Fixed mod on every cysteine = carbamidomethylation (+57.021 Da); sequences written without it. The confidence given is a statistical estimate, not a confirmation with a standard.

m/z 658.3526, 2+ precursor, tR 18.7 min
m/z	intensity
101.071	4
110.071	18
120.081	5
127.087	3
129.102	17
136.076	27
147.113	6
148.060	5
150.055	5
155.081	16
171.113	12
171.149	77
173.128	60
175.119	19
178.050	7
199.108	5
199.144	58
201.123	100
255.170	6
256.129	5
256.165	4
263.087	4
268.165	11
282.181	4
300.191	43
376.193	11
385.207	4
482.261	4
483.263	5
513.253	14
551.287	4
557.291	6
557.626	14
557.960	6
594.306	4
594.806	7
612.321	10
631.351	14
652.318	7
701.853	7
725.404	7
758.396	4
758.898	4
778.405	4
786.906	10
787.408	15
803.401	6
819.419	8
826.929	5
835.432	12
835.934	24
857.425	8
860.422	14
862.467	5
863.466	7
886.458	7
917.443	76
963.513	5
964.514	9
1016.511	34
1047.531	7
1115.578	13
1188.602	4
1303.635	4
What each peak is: y1 175.119 | y6 631.351 | y8 803.401 | y9 860.422 | y10 917.443 | y11 1016.511 | y12 1115.578 | b2 201.123 | b3 300.191 | b3-H2O 282.181 | a2 173.128 | internal AV 171.113 | internal VV-CO 171.149 | internal VV 199.144 | internal VVG 256.165
Best candidate: TVVVGGGDTANAVR (confidence 0.99)
Theoretical neutral mass: 1314.6892 Da
Bonds covered: 7 of 13
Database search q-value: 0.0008
From protein: Phosphoglycerate kinase (pgk, B5Y8I0)
Protein positions: 343-356
Species: Coprothermobacter proteolyticus
Measured neutral mass: 1314.691 Da
Cleavage: one end was not made by the enzyme

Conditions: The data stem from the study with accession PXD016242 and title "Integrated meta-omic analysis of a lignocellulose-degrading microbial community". enzyme=trypsin. Spectra were recorded on Q Exactive using HCD fragmentation.